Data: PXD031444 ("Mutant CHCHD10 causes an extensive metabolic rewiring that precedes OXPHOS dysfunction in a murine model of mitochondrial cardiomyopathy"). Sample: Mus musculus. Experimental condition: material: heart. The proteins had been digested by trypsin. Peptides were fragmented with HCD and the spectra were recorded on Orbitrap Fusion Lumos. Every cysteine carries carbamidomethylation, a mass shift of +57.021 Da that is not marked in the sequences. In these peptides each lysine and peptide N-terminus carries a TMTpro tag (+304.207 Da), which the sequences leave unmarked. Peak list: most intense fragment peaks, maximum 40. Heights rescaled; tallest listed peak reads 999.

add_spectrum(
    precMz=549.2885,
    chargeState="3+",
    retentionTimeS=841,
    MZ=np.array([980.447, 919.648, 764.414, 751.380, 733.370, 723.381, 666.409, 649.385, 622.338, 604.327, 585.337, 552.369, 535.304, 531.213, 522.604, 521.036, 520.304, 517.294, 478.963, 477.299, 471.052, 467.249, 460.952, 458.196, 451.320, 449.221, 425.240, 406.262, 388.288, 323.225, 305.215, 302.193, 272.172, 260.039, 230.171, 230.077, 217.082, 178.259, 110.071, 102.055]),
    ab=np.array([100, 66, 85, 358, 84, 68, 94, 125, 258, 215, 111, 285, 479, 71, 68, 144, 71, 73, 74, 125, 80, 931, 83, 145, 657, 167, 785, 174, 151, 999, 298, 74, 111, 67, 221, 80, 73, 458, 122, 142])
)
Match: TESENDNTK - firm
Elemental formula: C55[13C]14H114N14[15N]4O27
Calculated monoisotopic mass: 1644.8452 Da
Error: -0.9 ppm
Matched intensity: 40%
Cleavages seen: 7 of 8
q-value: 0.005
Order not fixed by the main ion series: N5-D6
Ion assignments: 102.06 [Imm-E], 305.22 [cleaved tag], 406.26 [b1], 451.32 [y1], 517.29 [b2-H2O], 535.30 [b2], 552.37 [y2], 604.33 [b3-H2O], 622.34 [b3], 649.39 [y3-NH3], 666.41 [y3], 723.38 [a4], 733.37 [b4-H2O], 751.38 [b4], 764.41 [y4-NH3], 980.45 [b6]